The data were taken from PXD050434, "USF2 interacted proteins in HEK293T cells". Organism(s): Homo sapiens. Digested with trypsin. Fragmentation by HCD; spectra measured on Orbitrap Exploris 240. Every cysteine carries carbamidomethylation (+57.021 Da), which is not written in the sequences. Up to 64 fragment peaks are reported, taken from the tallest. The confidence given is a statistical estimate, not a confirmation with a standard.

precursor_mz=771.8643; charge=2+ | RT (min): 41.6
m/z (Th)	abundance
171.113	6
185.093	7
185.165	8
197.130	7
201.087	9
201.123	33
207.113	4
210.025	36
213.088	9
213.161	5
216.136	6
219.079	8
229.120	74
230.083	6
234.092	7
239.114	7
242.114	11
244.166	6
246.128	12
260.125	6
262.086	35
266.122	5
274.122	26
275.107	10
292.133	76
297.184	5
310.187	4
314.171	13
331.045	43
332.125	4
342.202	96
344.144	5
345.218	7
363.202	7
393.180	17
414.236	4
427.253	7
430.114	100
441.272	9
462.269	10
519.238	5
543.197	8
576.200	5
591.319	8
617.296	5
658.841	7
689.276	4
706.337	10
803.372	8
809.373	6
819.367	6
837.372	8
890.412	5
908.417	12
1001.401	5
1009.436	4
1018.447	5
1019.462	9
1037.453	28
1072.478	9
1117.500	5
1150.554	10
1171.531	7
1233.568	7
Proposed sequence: FSKVEDMAELTCL - 99%
Modified residues: only the fixed ones | Precursor mass error: +2.3 ppm | Share of listed intensity explained: 30% | Measured neutral mass: 1541.714 Da | Peptide ends: one end was not made by the enzyme
Assignments:
* 207.113 = a2
* 274.122 = y2-H2O
* 292.133 = y2
* 314.171 = internal AEL
* 332.125 = internal MAE
* 344.144 = internal VED
* 363.202 = b3
* 393.180 = y3
* 462.269 = b4
* 519.238 = b9++
* 591.319 = b5
* 617.296 = y5-H2O
* 706.337 = b6
* 819.367 = b7-H2O
* 837.372 = b7
* 890.412 = b8-H2O
* 908.417 = b8
* 1019.462 = b9-H2O
* 1037.453 = b9
* 1150.554 = b10
* 1233.568 = b11-H2O